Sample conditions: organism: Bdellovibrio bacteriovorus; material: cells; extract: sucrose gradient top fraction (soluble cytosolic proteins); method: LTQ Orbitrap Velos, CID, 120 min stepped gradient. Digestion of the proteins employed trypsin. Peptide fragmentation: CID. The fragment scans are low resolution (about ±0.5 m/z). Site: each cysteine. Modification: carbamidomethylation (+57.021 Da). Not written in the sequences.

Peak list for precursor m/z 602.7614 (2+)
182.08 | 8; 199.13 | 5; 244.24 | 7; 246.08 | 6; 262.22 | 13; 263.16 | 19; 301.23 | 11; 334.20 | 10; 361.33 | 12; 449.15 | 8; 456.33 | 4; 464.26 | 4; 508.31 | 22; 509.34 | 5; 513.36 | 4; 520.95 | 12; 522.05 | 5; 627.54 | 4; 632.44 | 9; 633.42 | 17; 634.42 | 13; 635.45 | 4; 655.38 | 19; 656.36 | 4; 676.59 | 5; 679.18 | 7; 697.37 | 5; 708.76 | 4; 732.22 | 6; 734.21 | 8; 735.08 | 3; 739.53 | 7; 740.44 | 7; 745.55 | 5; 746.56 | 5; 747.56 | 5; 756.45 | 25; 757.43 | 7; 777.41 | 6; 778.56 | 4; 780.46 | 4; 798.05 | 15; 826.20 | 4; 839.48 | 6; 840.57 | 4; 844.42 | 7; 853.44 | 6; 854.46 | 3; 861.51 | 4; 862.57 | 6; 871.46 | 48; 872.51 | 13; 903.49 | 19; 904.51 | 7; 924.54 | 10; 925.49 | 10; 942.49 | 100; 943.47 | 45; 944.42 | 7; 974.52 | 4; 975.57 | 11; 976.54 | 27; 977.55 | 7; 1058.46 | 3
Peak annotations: y2 +DK (262.22) | y3 +V (361.33) | y4 +F (508.31) | y5 +F (655.38) | y6 +T (756.45) | y7 +D (871.46) | y8 +A (942.49) | b2 +DM[Oxidation] (263.16) | b3 +A (334.20) | b4 +D (449.15) | b6 +TF (697.37) | b7 +F (844.42) | b9 +VD (1058.46) | y2-H2O (244.24) | y7-H2O (853.44) | y8-H2O (924.54) | y4+i (509.34) | y5+i (656.36) | y6+i (757.43) | y7+i (872.51)
Peptide matches:
- DM[Oxidation]ADTFFVDK (99%)
Mods: oxidation on M2
Mass error: -2.9 ppm
Bonds covered: 8 of 9
Protein match: Phenylalanine--tRNA ligase alpha subunit (pheS, Q6MMJ2)
Organism: Bdellovibrio bacteriovorus
Observed mass: 1203.508 Da
Order not fixed by the main ion series: D1-M2